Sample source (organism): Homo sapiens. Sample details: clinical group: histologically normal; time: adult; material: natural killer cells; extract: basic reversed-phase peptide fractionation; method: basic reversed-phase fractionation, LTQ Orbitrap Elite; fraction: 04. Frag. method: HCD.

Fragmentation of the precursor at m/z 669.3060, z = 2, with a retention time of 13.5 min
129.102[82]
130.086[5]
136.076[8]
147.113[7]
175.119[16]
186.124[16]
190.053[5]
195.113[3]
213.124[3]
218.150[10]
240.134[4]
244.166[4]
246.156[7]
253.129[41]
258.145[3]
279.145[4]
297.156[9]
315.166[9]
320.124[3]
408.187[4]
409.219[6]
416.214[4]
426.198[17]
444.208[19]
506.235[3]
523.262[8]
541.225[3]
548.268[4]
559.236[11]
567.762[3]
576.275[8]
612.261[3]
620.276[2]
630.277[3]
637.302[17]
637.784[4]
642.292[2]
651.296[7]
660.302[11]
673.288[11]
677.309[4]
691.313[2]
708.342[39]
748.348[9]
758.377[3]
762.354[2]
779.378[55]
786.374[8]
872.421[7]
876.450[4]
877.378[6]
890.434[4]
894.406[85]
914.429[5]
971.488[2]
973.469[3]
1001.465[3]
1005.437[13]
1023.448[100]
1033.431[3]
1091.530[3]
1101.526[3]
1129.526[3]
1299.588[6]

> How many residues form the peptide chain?
Residues: 12.

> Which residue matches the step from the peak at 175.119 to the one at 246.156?
The gap is 71.037, which matches alanine (A), residue mass 71.037.

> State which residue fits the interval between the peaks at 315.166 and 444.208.
A difference of 129.042 is observed; it matches glutamate (E), residue mass 129.043.

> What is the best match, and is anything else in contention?
[Acetyl]-SGKEDAANNYAR
Probability correct: 99%
Other possibilities: none in contention

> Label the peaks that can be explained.
1023.448	y9+
894.406	y8+
779.378	y7+
708.342	y6+
444.208	b4+
426.198	b4-H2O+
637.302	y5+
175.119	y1+
186.124	int GK
1005.437	y9-H2O+
559.236	b5+
660.302	precursor-H2O++
297.156	b3-H2O+
315.166	b3+
523.262	y4+
136.076	Y immonium
576.275	y10++
246.156	y2+
409.219	y3+
877.378	y8-NH3+
416.214	a4+
240.134	int KE-H2O
541.225	b5-H2O+
506.235	y4-NH3+
630.277	b6+
612.261	b6-H2O+
258.145	int KE
567.762	y10-NH3++
762.354	y7-NH3+
620.276	y5-NH3+
691.313	y6-NH3+